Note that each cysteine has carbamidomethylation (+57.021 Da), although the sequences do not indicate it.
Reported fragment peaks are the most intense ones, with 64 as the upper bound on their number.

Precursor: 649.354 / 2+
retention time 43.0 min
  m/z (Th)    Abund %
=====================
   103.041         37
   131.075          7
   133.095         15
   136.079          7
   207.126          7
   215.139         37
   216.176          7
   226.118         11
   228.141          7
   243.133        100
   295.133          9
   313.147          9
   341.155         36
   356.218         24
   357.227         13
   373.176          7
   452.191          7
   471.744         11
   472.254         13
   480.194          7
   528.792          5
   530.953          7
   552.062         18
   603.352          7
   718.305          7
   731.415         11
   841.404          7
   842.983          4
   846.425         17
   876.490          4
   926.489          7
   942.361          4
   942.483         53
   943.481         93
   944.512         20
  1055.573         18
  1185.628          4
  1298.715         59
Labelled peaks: no ion series assigned
Candidate sequences: no confident match
Observed mass: 1296.693 Da

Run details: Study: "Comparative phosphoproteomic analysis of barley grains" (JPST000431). Embryos isolated from barley seeds; protein extraction, trypsin digestion, phosphopeptide enrichment by HAMMOC (hydroxy acid-modified metal oxide chromatography); LC-MS/MS on a TripleTOF 5600. Conditions of this sample: organism: Hordeum vulgare; material: seed embryo; extract: phosphopeptide enrichment (HAMMOC). The sample was digested using trypsin. For these measurements the instrument was TripleTOF 5600.